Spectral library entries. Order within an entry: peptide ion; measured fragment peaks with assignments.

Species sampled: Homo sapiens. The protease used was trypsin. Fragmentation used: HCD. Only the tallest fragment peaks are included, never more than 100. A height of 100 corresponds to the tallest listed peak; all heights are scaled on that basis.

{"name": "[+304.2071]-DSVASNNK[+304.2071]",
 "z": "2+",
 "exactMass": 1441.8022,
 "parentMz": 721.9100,
 "productMz": [110.0712, 142.4108, 142.8563, 195.9750, 227.7550, 230.1713, 232.1781, 233.1802, 305.2154, 322.2426, 388.2889, 420.2424, 447.1112, 451.3219, 479.2796, 489.2639, 507.2736, 528.0612, 565.3647, 578.3501, 588.3332, 606.2952, 606.3447, 608.3108, 635.3716, 645.3569, 649.3857, 662.3814, 676.3378, 677.3818, 679.3415, 679.4069, 682.3599, 690.3654, 698.9005, 713.3994, 736.4129, 746.4012, 749.4154, 764.4113, 766.4394, 777.4111, 781.4353, 820.4503, 837.4763, 850.4671, 860.4421, 863.4419, 867.4535, 878.4559, 936.5461, 964.4967, 965.4705, 978.4615, 992.4995, 993.4821, 1006.5576, 1009.5197, 1010.5109, 1023.5785, 1121.5829, 1122.5431, 1138.6052, 1210.6428, 1213.6538, 1246.6479, 1247.6438, 1252.6536, 1263.6699, 1264.6542, 1268.6638, 1269.6621, 1280.6920, 1281.6764, 1282.6727, 1285.6853, 1286.6860, 1287.6898],
 "rel": [6, 4, 5, 4, 13, 54, 11, 28, 44, 7, 37, 81, 4, 40, 11, 7, 55, 4, 44, 39, 8, 5, 69, 6, 6, 5, 8, 6, 4, 64, 6, 32, 5, 4, 5, 20, 9, 5, 7, 29, 60, 4, 6, 7, 63, 5, 7, 5, 6, 32, 12, 5, 4, 5, 24, 24, 12, 7, 24, 41, 6, 5, 18, 13, 12, 5, 6, 7, 10, 33, 20, 26, 27, 82, 100, 65, 77, 78],
 "ion": ["", "", "", "", "", "", "", "", "tag ion", "", "", "b1+", "", "y1+", "a2+", "b2-H2O+", "b2+", "", "y2+", "a3+", "b3-H2O+", "", "b3+", "", "", "", "a4+", "y3-NH3+", "", "b4+", "", "y3+", "", "", "", "prec-NH3++", "a5+", "b5-H2O+", "y4-NH3+", "b5+", "y4+", "", "", "y5-NH3+", "y5+", "a6+", "b6-H2O+", "", "", "b6+", "y6+", "", "", "", "b7+", "", "y7-NH3+", "", "", "y7+", "", "", "", "", "", "", "", "", "", "", "", "", "", "", "", "", "", ""]}
Confidence: 99%

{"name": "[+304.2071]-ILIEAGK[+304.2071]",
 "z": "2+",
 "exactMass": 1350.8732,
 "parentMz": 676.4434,
 "productMz": [110.0712, 115.0866, 120.0807, 136.0754, 174.1542, 175.1185, 176.1615, 199.1806, 227.1753, 227.7470, 230.1710, 232.1779, 233.1807, 235.1189, 248.1938, 255.1447, 288.2030, 304.2124, 304.2305, 305.2148, 323.2272, 348.2649, 350.2168, 386.2040, 388.2885, 390.3041, 406.2631, 418.2988, 420.2398, 422.2528, 434.2578, 450.3191, 451.3203, 461.2478, 479.2594, 503.3868, 508.3414, 519.3510, 531.3823, 547.3417, 548.3375, 550.8082, 551.3079, 552.3025, 565.3678, 579.3782, 592.3417, 607.3505, 607.8532, 616.4706, 617.3958, 622.2907, 623.2927, 644.4656, 644.8307, 648.3914, 659.4061, 665.3802, 666.3883, 690.4125, 703.4185, 708.4198, 745.5126, 773.5084, 776.4543, 777.4639, 779.4704, 816.5526, 821.5030, 844.5452, 850.4116, 890.5428, 893.5595, 901.5673, 916.5834, 919.5804, 934.5879, 965.5921, 966.5930, 967.6028, 1047.6678, 1119.7123, 1120.7090, 1122.7153, 1131.5315, 1133.5361, 1173.7319, 1174.7396, 1176.7512, 1177.7484, 1179.7549, 1189.7561, 1190.7472, 1191.7437, 1194.7518, 1195.7552, 1196.6033, 1196.7588, 1196.9366, 1198.6069],
 "rel": [13, 2, 3, 3, 2, 3, 2, 3, 3, 3, 35, 6, 8, 2, 4, 2, 3, 2, 4, 44, 3, 1, 2, 1, 8, 45, 2, 100, 2, 2, 9, 1, 24, 2, 2, 6, 37, 2, 76, 8, 6, 7, 7, 3, 3, 46, 2, 3, 4, 7, 2, 2, 3, 45, 2, 7, 4, 1, 3, 7, 2, 45, 5, 45, 2, 2, 4, 2, 32, 21, 1, 2, 2, 10, 2, 4, 41, 1, 2, 3, 8, 2, 3, 9, 3, 3, 2, 2, 3, 4, 3, 8, 18, 20, 37, 48, 2, 55, 2, 2],
 "ion": ["", "", "", "", "", "", "", "int. LI-CO", "int. LI", "", "", "", "", "", "", "", "", "", "", "tag ion", "", "", "", "", "", "a1+", "", "b1+", "", "", "", "", "y1+", "", "", "a2+", "y2+", "", "b2+", "", "", "", "", "", "", "y3+", "", "", "", "a3+", "", "", "", "b3+", "", "", "", "", "", "y4-H2O+", "", "y4+", "a4+", "b4+", "", "", "", "a5+", "y5+", "b5+", "", "", "", "b6+", "y6-H2O+", "", "y6+", "", "", "", "", "", "", "", "", "", "", "", "", "", "", "", "", "", "", "", "", "", "", ""]}
Confidence: 99%

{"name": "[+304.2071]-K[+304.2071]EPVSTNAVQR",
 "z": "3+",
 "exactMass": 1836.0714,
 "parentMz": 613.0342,
 "productMz": [112.0871, 158.0921, 169.1334, 175.1187, 230.1706, 232.1772, 233.1801, 268.1406, 269.1247, 286.1507, 303.1763, 305.2146, 355.2647, 369.2622, 374.1663, 419.7858, 433.7838, 473.2810, 482.3111, 517.8461, 531.8442, 566.3564, 570.2930, 575.3558, 576.3827, 577.3807, 581.3943, 582.3968, 587.3251, 616.8769, 625.8839, 673.8982, 682.9045, 688.3705, 690.3740, 704.4260, 705.4245, 706.4216, 709.4316, 711.4403, 718.4230, 766.9384, 767.9573, 768.4634, 775.4031, 802.9561, 803.4572, 821.4100, 829.9650, 830.4641, 832.4723, 837.9785, 838.4758, 838.9741, 840.9801, 852.9760, 874.4662, 954.4999, 971.5236, 1063.5000, 1064.4973, 1068.5092, 1070.5138, 1082.5587, 1083.5487, 1100.5667, 1373.7405, 1443.7635, 1444.7609, 1450.7797, 1451.7881, 1452.7858, 1453.7887, 1496.7903, 1497.7793, 1498.7794, 1503.8018, 1504.8031, 1505.8071, 1507.8083, 1509.8158, 1512.8103, 1514.8038, 1516.8014, 1520.8206, 1522.8240, 1524.8279, 1526.8370, 1528.8351, 1540.8060, 1542.7950, 1543.8026, 1545.8015, 1548.8011, 1550.8152, 1552.8319, 1554.8248, 1555.8480],
 "rel": [4, 6, 3, 45, 14, 5, 8, 3, 4, 11, 5, 7, 5, 8, 4, 8, 23, 7, 3, 7, 14, 3, 7, 6, 4, 6, 3, 4, 5, 5, 7, 5, 22, 8, 4, 5, 7, 8, 5, 5, 19, 6, 5, 5, 26, 5, 8, 4, 7, 12, 8, 16, 64, 100, 57, 5, 5, 6, 76, 4, 14, 7, 7, 4, 4, 25, 4, 5, 7, 4, 5, 5, 6, 4, 8, 9, 3, 3, 5, 5, 7, 13, 39, 44, 12, 22, 25, 30, 22, 3, 4, 8, 7, 4, 4, 5, 4, 4],
 "ion": ["imm R-NH3", "y1-NH3+", "", "y1+", "", "", "", "", "", "y2-NH3+", "y2+", "tag ion", "", "b1++", "int. STNA", "", "b2++", "y4+", "b3++", "", "b4++", "b5-H2O++", "y5-NH3+", "b5++", "", "", "", "", "y5+", "b6-H2O++", "b6++", "b7-H2O++", "b7++", "y6+", "", "", "", "", "", "", "b8++", "", "b9++", "b9++ iso1", "y7+", "", "", "", "", "", "", "", "", "", "", "", "y8+", "y9-NH3+", "y9+", "", "", "", "", "y10-H2O+", "y10-NH3+", "y10+", "", "", "", "", "", "", "", "", "", "", "", "", "", "", "", "", "", "", "", "", "", "", "", "", "", "", "", "", "", "", "", ""]}
Confidence: 99%